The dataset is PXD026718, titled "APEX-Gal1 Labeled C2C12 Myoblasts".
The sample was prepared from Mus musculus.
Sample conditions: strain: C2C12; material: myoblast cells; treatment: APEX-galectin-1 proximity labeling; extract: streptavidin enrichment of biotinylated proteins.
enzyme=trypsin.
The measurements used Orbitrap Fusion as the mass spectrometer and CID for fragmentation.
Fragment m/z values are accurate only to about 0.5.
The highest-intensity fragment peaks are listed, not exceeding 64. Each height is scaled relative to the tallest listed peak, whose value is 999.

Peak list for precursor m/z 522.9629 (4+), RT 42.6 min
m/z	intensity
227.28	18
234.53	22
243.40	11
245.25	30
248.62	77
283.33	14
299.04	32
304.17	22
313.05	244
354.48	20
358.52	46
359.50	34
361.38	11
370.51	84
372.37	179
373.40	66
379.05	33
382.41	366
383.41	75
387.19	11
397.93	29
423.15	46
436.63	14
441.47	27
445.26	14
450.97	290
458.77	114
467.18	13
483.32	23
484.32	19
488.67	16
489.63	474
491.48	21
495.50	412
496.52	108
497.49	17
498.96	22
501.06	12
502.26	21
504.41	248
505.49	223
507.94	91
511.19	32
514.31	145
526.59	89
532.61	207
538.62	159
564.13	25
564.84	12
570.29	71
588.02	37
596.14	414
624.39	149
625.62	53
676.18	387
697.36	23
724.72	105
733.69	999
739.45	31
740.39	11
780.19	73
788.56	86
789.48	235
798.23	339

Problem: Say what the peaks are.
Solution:
313.05 → b(6)++
370.51 → b(7)++
382.41 → b(4)
383.41 → b(4) isotope
489.63 → y(11)+++
495.50 → b(5)
496.52 → b(5) isotope
507.94 → b(9)++
532.61 → y(12)+++
538.62 → y(8)++
596.14 → y(9)++
624.39 → b(6)
676.18 → y(10)++
733.69 → y(11)++
739.45 → b(7)
740.39 → b(7) isotope
798.23 → y(12)++

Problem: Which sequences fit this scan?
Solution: RGPALEDC[Carbamidomethyl]DC[Carbamidomethyl]AQDEHC[Carbamidomethyl]R
Reliability: high
Close rivals: -

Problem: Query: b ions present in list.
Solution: b4, b5, b6, b7 and b9.

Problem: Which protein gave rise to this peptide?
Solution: Growth arrest-specific protein 1 (Gas1, Q01721), residues 118 to 134.

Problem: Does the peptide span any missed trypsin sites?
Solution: Missed after R1; count 1.

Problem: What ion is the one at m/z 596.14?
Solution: m/z 596.14 is labelled y(9)++, which refers to the last 9 residues (DCAQDEHCR), charge 2+.